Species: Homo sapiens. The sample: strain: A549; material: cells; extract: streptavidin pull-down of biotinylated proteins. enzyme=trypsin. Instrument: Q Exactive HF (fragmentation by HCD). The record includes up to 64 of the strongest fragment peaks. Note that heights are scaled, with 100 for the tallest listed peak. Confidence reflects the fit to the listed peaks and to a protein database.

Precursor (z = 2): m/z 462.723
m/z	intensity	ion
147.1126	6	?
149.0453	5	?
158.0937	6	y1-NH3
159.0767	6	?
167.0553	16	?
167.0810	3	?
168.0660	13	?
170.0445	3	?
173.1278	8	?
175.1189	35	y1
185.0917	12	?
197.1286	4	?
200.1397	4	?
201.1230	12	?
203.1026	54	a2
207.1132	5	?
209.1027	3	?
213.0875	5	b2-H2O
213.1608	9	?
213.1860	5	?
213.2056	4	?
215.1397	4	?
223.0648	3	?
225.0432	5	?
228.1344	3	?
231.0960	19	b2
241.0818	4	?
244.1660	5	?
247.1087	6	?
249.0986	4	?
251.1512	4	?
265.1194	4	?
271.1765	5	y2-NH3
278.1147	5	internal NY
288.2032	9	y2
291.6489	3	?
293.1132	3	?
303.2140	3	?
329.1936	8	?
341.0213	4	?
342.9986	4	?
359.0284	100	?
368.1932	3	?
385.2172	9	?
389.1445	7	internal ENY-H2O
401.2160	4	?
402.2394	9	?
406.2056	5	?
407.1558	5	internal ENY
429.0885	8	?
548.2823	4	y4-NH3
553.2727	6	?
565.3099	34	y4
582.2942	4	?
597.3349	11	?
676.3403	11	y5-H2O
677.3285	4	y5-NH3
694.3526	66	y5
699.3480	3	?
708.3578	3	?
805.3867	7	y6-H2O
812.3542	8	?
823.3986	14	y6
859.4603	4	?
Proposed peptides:
1. TEENYIR [0.99]
Mods: none | Chemical formula: C39H61N11O15 | Calculated monoisotopic mass: 923.4349 Da | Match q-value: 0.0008 | Observed mass: 923.431 Da